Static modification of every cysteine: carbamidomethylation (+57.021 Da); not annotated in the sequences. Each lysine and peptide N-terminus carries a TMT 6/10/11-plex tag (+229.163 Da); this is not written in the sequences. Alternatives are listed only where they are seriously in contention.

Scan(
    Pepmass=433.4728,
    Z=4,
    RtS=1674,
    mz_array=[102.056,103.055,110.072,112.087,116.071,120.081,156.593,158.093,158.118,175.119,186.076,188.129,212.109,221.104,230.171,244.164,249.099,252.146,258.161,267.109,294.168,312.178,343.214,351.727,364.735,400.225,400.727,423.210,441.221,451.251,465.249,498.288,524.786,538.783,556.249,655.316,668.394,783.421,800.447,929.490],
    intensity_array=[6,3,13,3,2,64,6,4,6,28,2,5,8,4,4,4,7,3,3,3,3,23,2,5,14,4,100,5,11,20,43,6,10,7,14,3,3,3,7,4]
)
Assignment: RELGDEFVDEHR (prob. 0.99)
PTMs: only the fixed ones; Elemental formula: C71[13C]4H116N21[15N]O25; Precursor error: +2.0 ppm; Intensity explained: 82%; Backbone bonds with an ion: 9 of 11; Protein's organism: Mus musculus; Measured neutral mass: 1729.862 Da; Specificity: one end was not made by the enzyme; Residues whose order the peaks leave open: R1-E2, L3-G4
Fragment annotation: b5++ (400.73), F immonium (120.08), b6++ (465.25), y1 (175.12), y2 (312.18), y4 (556.25), H immonium (110.07), y3 (441.22), y3-H2O++ (212.11), b5 (800.45), b7++ (538.78), internal EH-H2O (249.10), y2++ (156.59), b2-NH3 (498.29), E immonium (102.06), y3-H2O (423.21), whole tag (230.17), y1-NH3 (158.09), b6 (929.49), y2-H2O (294.17), b5-NH3 (783.42), b2++ (258.16), R-NH3 immonium (112.09), internal EH (267.11), y5 (655.32), b4-NH3 (668.39), b4++ (343.21)

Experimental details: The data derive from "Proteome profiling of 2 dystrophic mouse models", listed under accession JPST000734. Species sampled: Mus musculus. Conditions of this sample: strain: C57BL/6 background; material: tibialis anterior muscle; health: mixed: healthy and Duchenne muscular dystrophy models; time: 16 weeks of age; multiplexed genotypes: wild type, mdx, mdx52 (3 mice each); fraction: IEF fraction 46. Digestion protease: trypsin. Data were collected with HCD fragmentation on Q Exactive.